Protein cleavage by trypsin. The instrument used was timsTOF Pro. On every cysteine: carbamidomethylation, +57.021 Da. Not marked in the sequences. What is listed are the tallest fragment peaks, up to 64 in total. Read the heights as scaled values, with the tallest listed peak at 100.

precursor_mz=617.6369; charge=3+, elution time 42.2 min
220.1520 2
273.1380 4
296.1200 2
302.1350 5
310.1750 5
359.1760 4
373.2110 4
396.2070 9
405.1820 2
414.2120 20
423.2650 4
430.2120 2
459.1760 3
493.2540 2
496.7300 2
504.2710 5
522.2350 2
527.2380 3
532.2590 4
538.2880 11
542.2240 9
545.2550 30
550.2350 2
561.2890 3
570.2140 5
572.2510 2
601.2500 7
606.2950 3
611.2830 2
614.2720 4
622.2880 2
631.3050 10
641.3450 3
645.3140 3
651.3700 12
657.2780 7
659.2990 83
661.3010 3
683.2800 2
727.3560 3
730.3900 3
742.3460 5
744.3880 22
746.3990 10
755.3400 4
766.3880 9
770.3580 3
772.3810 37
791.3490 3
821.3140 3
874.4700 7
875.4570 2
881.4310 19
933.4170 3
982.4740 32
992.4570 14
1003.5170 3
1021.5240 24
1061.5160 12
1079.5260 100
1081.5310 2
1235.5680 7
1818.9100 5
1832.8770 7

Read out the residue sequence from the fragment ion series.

Precursor: m/z 617.6369; charge: 3+; neutral mass: 1849.889 Da.

y ladder, read from the C-terminal end, beginning with water plus a proton (19.018):
y2 310.1750: +291.1572 = a gap (could be K + Y, in either order)
y3 423.2650: +113.0900 = L/I
y4 538.2880: +115.0230 = D
y5 651.3700: +113.0820 = L/I
y6 766.3880: +115.0180 = D
y7 881.4310: +115.0430 = a gap consistent with D
y8 982.4740: +101.0430 = T
y9 1079.5260: +97.0520 = P
Taking the last y ion from MH+ leaves 771.37 = an unread stretch

Start at 1.007 (a proton) and follow the b series from the N-terminus:
b ion 414.2120: +413.2047 = an unread stretch
b ion 545.2550: +131.0430 = M
b ion 659.2990: +114.0440 = N
b ion 772.3810: +113.0820 = L/I

Reading, N- to C-terminus: <413.2047>MNLPT<115.0430>DLDL<291.1572> (unresolved stretches are given as masses). Each L may be isoleucine.

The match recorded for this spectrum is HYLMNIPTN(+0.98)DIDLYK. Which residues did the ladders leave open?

The gap of 413.2047 is HYL, calculated 413.206.
The gap of 115.0430 is N(+0.98), calculated 115.027.
The gap of 291.1572 is YK, calculated 291.158.
Calculated mass 1849.892 Da; observed 1849.889 Da.

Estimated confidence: confident
Interpreted peaks: 273.1380: a2, 310.1750: y2, 359.1760: internal-LMN, 396.2070: b3-H2O, 414.2120: b3, 423.2650: y3, 459.1760: internal-N(+0.98)DID, 522.2350: internal-YLMN, 527.2380: b4-H2O, 538.2880: y4, 545.2550: b4, 631.3050: a5, 645.3140: y11-NH3^2, 651.3700: y5, 657.2780: internal-PTN(+0.98)DID, 659.2990: b5, 744.3880: a6, 766.3880: y6, 772.3810: b6, 881.4310: y7, 982.4740: y8, 1061.5160: y9-H2O, 1079.5260: y9